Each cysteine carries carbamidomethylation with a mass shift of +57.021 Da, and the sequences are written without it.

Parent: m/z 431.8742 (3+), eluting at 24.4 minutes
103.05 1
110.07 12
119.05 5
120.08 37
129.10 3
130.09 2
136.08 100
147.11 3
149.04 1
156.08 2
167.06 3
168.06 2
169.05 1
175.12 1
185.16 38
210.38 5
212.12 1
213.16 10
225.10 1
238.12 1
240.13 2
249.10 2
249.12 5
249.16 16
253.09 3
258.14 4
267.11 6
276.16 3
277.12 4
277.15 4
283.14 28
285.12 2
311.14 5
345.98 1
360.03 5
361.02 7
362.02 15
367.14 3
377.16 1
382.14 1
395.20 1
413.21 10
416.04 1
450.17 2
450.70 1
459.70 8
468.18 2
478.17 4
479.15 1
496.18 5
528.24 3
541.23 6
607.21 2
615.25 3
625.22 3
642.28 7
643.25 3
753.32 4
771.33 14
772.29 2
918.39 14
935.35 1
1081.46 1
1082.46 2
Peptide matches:
  VLYFENDHEK 99%
Calculated monoisotopic mass: 1292.6037 Da; Error: -2.3 ppm; Matched intensity: 82%; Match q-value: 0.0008; Precursor neutral mass: 1292.601 Da
Ions assigned: {"147.11": "y1 +K", "276.16": "y2 +E", "413.21": "y3 +H", "528.24": "y4 +D", "642.28": "y5 +N", "771.33": "y6 +E", "918.39": "y7 +F", "459.70": "y7++", "1081.46": "y8 +Y", "541.23": "y8++", "213.16": "b2 +VL", "129.10": "y1-H2O", "130.09": "y1-NH3", "258.14": "y2-H2O", "395.20": "y3-H2O", "753.32": "y6-H2O", "377.16": "y6-H2O++", "450.70": "y7-H2O++", "185.16": "a2", "225.10": "int(DH-CO)", "249.10": "int(HE-H2O)", "249.12": "int(FE-CO)", "249.16": "int(LY-CO)", "253.09": "int(DH)", "267.11": "int(HE)", "277.12": "int(FE)", "277.15": "int(LY)", "283.14": "int(YF-CO)", "311.14": "int(YF)", "367.14": "int(NDH)", "382.14": "int(DHE)", "496.18": "int(ENDH)", "110.07": "H immonium", "120.08": "F immonium", "136.08": "Y immonium"}

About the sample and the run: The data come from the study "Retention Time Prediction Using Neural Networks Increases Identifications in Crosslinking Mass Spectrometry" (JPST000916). The sample derives from Escherichia coli. Digestion enzyme: trypsin. Which instrument? Q Exactive.